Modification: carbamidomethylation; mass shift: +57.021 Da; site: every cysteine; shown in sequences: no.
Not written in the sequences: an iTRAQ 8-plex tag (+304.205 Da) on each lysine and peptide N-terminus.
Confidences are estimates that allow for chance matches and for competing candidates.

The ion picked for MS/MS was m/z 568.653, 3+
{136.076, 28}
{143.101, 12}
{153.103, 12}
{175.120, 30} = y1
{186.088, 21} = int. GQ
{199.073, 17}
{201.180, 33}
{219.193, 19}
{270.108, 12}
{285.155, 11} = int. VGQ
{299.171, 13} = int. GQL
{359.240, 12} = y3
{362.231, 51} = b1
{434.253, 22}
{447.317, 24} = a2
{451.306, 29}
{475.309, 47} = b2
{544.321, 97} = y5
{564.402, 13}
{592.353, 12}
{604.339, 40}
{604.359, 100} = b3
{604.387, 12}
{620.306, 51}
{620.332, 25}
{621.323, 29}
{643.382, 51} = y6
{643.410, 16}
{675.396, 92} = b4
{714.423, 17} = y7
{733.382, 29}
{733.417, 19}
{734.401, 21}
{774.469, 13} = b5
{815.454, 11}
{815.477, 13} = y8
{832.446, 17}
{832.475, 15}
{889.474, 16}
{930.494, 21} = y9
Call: GLEAVDTAVGQLAR (prob. 0.99)
Mods: only the fixed ones | Monoisotopic mass: 1702.9521 Da | Bond coverage: 11 of 13 | Protein match: Metalloenzyme domain-containing protein (Ahy_A04g017392, A0A445DAV0) | Species: Arachis hypogaea | Measured neutral mass: 1702.937 Da | Residues whose order the peaks leave open: G10-Q11, L12-A13

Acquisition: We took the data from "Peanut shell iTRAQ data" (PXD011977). Source species: Arachis hypogaea. The sample: run type: fraction series; material: shell; extract: high-pH reversed-phase peptide fraction; itraq channels: mixed treatment conditions. Enzymatic digestion was performed using trypsin. Data acquired on TripleTOF 5600.